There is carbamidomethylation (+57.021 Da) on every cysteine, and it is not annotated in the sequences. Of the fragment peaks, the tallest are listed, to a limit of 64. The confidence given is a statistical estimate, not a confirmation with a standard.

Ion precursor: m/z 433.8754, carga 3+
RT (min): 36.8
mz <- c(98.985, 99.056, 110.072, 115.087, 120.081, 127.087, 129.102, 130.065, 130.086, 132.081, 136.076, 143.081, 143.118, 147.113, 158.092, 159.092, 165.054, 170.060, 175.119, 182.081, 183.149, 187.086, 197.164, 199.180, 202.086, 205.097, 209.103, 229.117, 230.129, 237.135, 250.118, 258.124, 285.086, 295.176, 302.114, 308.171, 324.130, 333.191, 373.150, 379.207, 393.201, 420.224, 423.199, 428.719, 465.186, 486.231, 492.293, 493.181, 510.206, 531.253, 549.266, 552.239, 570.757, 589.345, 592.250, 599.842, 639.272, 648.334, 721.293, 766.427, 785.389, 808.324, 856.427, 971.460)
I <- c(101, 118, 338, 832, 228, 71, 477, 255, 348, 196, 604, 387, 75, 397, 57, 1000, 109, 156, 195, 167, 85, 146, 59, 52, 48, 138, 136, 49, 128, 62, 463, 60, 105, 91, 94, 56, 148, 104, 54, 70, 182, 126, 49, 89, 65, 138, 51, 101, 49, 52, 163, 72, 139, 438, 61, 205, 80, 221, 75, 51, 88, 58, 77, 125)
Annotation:
m/z 147.113: y1
m/z 333.191: y2
m/z 420.224: y3
m/z 549.266: y4
m/z 648.334: y5
m/z 785.389: y6
m/z 393.201: y6^2+
m/z 856.427: y7
m/z 428.719: y7^2+
m/z 971.460: y8
m/z 486.231: y8^2+
m/z 143.081: b2
m/z 129.102: y1-H2O
m/z 130.086: y1-NH3
m/z 531.253: y4-H2O
m/z 570.757: y9-NH3^2+
m/z 115.087: a2
m/z 209.103: internal AH
m/z 229.117: internal VE
m/z 230.129: internal AW-CO
m/z 237.135: internal HV
m/z 258.124: internal AW
m/z 302.114: internal WD
m/z 308.171: internal AHV
m/z 324.130: internal DAH
m/z 373.150: internal AWD
m/z 423.199: internal DAHV
m/z 510.206: internal WDAH
m/z 110.072: imm H
m/z 159.092: imm W
Candidate: AAWDAHVESWK
Match probability: 99%
Other contenders: -
Mods: none; Calculated monoisotopic mass: 1298.6044 Da; Share of listed intensity explained: 56%; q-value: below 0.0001; Observed mass: 1298.604 Da

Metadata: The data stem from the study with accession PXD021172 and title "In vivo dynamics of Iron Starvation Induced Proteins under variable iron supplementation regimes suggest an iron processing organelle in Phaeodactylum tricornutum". This sample is of Phaeodactylum tricornutum origin. The sample: material: cells. Protease for the digest: trypsin. MS used: Q Exactive Plus.